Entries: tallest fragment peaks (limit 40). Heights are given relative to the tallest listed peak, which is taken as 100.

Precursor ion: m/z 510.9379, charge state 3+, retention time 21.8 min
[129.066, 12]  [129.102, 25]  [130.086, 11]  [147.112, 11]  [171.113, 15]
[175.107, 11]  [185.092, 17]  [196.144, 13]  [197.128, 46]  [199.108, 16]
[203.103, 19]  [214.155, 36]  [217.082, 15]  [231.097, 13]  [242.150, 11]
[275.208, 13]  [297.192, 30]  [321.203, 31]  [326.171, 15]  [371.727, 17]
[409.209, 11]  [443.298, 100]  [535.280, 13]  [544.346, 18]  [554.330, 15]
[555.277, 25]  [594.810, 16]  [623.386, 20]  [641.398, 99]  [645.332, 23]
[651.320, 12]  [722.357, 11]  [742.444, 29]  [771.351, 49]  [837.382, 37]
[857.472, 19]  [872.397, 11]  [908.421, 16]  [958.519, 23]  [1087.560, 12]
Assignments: 147.112 -> y1, 275.208 -> y2, 443.298 -> y4, 544.346 -> y5, 641.398 -> y6, 321.203 -> y6^2+, 742.444 -> y7, 371.727 -> y7^2+, 857.472 -> y8, 958.519 -> y9, 1087.560 -> y10, 594.810 -> y11^2+, 645.332 -> y12^2+, 242.150 -> b2, 129.102 -> y1-H2O, 130.086 -> y1-NH3, 623.386 -> y6-H2O, 535.280 -> y10-H2O^2+, 326.171 -> b3-NH3, 555.277 -> b5-H2O, 771.351 -> b7-H2O, 872.397 -> b8-H2O, 214.155 -> a2, 171.113 -> int(TP-CO), 175.107 -> int(TT-CO), 185.092 -> int(TT-H2O), 199.108 -> int(TP), 203.103 -> int(TT), 217.082 -> int(TD), 231.097 -> int(TE), 297.192 -> int(PAK)
Top hit: QITTETDTPTPAKK
How sure: 99%
Elemental formula: C65H111N17O25 | Share of listed intensity explained: 82% | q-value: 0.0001 | Cleavage: one end was not made by the enzyme | Residues the ladder does not order: Q1-I2, P11-A12

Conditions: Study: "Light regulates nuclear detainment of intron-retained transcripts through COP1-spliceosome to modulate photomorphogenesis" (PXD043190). Origin (species): Arabidopsis thaliana. Sample details: genotype: DCS3 overexpression (HA tag); treatment: immunoprecipitation bait DCS3 (HA tag). Peptides were generated by digestion with trypsin. Instrument used: Orbitrap Fusion. Fragmentation used: HCD.